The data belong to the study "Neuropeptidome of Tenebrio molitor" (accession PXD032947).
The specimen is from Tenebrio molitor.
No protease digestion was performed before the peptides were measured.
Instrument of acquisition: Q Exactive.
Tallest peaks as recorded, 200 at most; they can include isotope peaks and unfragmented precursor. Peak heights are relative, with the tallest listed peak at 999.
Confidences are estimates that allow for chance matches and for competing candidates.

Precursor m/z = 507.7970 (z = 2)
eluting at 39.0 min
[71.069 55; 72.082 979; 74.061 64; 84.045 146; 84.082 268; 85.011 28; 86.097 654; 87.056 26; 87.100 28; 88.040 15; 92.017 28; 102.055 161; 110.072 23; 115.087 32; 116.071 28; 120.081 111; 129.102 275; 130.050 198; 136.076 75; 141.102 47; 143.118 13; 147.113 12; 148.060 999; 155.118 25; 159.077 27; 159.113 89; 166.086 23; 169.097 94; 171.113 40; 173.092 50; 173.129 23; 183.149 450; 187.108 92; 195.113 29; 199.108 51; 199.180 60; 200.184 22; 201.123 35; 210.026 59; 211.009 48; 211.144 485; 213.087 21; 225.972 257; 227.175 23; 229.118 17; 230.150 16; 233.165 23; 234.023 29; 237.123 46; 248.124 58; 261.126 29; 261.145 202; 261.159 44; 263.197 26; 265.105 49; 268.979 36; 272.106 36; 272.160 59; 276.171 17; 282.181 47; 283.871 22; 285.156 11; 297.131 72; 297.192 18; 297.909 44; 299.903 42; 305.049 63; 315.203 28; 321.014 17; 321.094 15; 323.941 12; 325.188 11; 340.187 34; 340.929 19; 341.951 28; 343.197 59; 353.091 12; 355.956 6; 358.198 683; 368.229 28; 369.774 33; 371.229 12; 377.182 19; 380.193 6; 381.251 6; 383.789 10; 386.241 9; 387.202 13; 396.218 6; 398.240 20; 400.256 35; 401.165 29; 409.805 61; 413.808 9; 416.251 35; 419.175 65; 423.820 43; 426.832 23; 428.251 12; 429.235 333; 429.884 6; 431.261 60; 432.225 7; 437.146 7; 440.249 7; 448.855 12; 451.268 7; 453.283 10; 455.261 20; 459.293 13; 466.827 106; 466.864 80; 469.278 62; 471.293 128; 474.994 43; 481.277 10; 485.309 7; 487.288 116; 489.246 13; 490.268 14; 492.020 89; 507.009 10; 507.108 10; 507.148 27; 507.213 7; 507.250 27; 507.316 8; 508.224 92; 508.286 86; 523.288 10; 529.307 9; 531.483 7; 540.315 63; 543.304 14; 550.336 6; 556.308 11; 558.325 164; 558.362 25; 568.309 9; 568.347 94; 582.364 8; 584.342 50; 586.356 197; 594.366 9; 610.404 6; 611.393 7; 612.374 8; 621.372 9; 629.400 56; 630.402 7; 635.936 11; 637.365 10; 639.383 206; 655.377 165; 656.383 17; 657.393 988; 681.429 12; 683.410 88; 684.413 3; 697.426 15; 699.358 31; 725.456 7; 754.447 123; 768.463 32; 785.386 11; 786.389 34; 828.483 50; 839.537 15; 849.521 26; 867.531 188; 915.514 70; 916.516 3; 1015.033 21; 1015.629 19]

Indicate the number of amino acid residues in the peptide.
10 residues long.

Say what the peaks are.
y1 +E at 148.06 | y2 +I at 261.15 | y3 +P at 358.20 | y4 +A at 429.24 | y8 at 828.48 | y9 +S at 915.51 | b2 +VS at 187.11 | b3 +K at 315.20 | b4 +T at 416.25 | b5 +A at 487.29 | b6 +V at 586.36 | b7 +A at 657.39 | b8 +P at 754.45 | b9 +I at 867.53 | y1-H2O at 130.05 | y3-H2O at 340.19 | b2-H2O at 169.10 | b3-H2O at 297.19 | b4-H2O at 398.24 | b5-H2O at 469.28 | b6-H2O at 568.35 | b7-H2O at 639.38 | b9-H2O at 849.52 | a2 at 159.11 | a5 at 459.29 | a6 at 558.36 | a7 at 629.40 | a9 at 839.54 | int AV-CO at 143.12 | int AV at 171.11 | int TA at 173.09 | int PI-CO at 183.15 | int PI at 211.14 | int KT at 230.15 | int TAV at 272.16 | int API at 282.18 | int TAVA at 343.20 | int VAPI at 381.25 | int KTAV at 400.26 | Imm-V at 72.08 | Imm-T at 74.06 | Imm-E-H2O at 84.05 | Imm-K-NH3 at 84.08 | Imm-L/I at 86.10 | Imm-E at 102.06 | Imm-L/I+i at 87.10 | a7+i at 630.40 | y9+i at 916.52

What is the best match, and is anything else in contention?
1) VSKTAVAPIE (confident, 99%)

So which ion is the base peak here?
Peak at m/z 148.060, assigned y1: the last residue (E), charge 1+.

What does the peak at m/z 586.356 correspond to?
mz=586.356; ion=b6; description=the first 6 residues (VSKTAV), charge 1+